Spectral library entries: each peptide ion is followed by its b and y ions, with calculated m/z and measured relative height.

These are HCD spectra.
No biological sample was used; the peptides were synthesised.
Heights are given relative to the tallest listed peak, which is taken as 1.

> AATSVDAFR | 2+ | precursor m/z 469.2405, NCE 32
143.08;0.400 [b2],175.12;0.180 [y1],244.13;0.120 [b3],
304.16;0.040 [y5 2+],322.19;0.070 [y2],331.16;0.010 [b4],
347.68;0.010 [y6 2+],393.22;0.530 [y3],398.20;0.020 [y7 2+],
508.25;1.000 [y4],607.32;0.710 [y5],694.35;0.820 [y6],
795.40;0.580 [y7],866.44;0.040 [y8]

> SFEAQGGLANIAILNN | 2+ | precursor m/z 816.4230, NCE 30
133.06;0.260 [y1],235.11;0.340 [b2],247.10;1.000 [y2],
360.19;0.590 [y3],364.15;0.320 [b3],435.19;0.250 [b4],
473.27;0.150 [y4],544.31;0.090 [y5],563.25;0.130 [b5],
620.27;0.050 [b6],677.29;0.060 [b7],790.37;0.130 [b8],
861.41;0.110 [b9],975.45;0.200 [b10],1088.54;0.230 [b11],
1159.57;0.270 [b12],1197.66;0.020 [y12],1272.66;0.110 [b13]

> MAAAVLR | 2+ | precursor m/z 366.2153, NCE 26
175.12;0.070 [y1],203.08;0.290 [b2],274.12;0.090 [b3],
288.20;0.040 [y2],345.16;0.010 [b4],387.27;0.120 [y3],
458.31;0.250 [y4],529.35;1.000 [y5],600.38;0.720 [y6]

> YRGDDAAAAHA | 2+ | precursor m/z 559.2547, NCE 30
227.11;0.560 [y2],298.15;0.120 [y3],320.17;0.020 [b2],
369.19;0.030 [y4],375.16;0.050 [b7 2+],410.68;0.060 [b8 2+],
446.20;0.020 [b9 2+],492.22;0.030 [b4],511.26;0.050 [y6],
514.73;0.340 [b10 2+],607.25;0.110 [b5],678.28;0.030 [b6],
749.32;0.080 [b7],798.34;0.030 [y9],820.36;0.270 [b8],
891.40;1.000 [b9]

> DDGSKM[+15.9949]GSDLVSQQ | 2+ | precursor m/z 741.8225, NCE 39
147.08;1.000 [y1],231.06;0.150 [b2],275.14;0.100 [y2],
288.08;0.090 [b3],362.17;0.130 [y3],375.11;0.100 [b4],
455.17;0.040 [b9 2+],461.24;0.010 [y4],503.21;0.080 [b5],
598.28;0.010 [y11 2+],650.24;0.060 [b6],707.27;0.020 [b7],
794.30;0.040 [b8],909.33;0.320 [b9],1022.41;0.100 [b10],
1121.48;0.020 [b11]

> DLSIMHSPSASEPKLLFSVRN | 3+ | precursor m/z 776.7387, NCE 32
133.06;0.270 [y1],229.12;0.580 [b2],289.16;0.080 [y2],
316.15;0.820 [b3],388.23;0.060 [y3],429.23;0.190 [b4],
475.26;0.280 [y4],488.80;0.090 [y8 2+],537.33;0.690 [y9 2+],
560.27;0.090 [b5],622.33;0.710 [y5],680.88;0.050 [y12 2+],
697.33;0.300 [b6],724.40;0.060 [y13 2+],735.41;0.890 [y6],
772.93;1.000 [y14 2+],784.37;0.400 [b7],797.40;0.170 [b15 2+],
816.44;0.960 [y15 2+],848.50;0.900 [y7],884.97;0.600 [y16 2+],
950.49;0.440 [y17 2+],976.59;0.180 [y8],1007.03;0.090 [y18 2+],
1039.49;0.070 [b10],1050.55;0.150 [y19 2+],1073.65;0.550 [y9],
1126.52;0.060 [b11],1255.56;0.270 [b12],1289.72;0.070 [y11]